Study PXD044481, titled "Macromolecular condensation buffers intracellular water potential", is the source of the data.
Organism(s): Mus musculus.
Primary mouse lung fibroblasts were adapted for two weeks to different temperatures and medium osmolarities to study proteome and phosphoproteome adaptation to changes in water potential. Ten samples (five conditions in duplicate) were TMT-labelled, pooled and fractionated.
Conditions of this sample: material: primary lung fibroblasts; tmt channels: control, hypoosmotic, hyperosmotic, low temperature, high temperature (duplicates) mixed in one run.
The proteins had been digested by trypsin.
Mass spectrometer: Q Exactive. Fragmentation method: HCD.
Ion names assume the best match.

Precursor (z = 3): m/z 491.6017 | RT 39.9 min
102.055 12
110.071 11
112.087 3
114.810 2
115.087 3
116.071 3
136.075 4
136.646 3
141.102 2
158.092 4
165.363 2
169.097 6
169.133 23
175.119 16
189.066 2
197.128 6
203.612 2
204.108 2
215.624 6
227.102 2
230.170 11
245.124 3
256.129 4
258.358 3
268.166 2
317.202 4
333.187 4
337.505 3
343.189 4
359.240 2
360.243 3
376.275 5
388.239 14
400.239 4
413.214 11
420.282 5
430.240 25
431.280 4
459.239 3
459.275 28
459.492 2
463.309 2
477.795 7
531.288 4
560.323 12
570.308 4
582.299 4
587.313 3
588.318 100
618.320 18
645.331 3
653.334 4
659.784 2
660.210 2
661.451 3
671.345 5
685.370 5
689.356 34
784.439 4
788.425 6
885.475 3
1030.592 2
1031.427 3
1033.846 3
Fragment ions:
175.119	y1
333.187	y3
430.240	y4
215.624	y4^2
531.288	y5
618.320	y6
689.356	y7
788.425	y8
885.475	y9
317.202	b1
388.239	b2
459.275	b3
588.318	b4
685.370	b5
784.439	b6
158.092	y1-NH3
245.124	y2-NH3
413.214	y4-NH3
671.345	y7-H2O
570.308	b4-H2O
360.243	a2
431.280	a3
560.323	a4
141.102	internal PA-CO
169.097	internal PA
169.133	internal PV-CO
197.128	internal PV
227.102	internal EP
256.129	internal PAS
268.166	internal PVA
102.055	immonium E
112.087	immonium R-NH3
230.170	whole tag
Candidate sequences: {"[+229.1629]-SAAEPVASTPASR": "99%"}
Molecular formula: C59[13C]4H106N17[15N]O22 | Calculated mass: 1471.7834 Da | Matched intensity: 79% | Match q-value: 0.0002 | Stretches of unproven order: A11-S12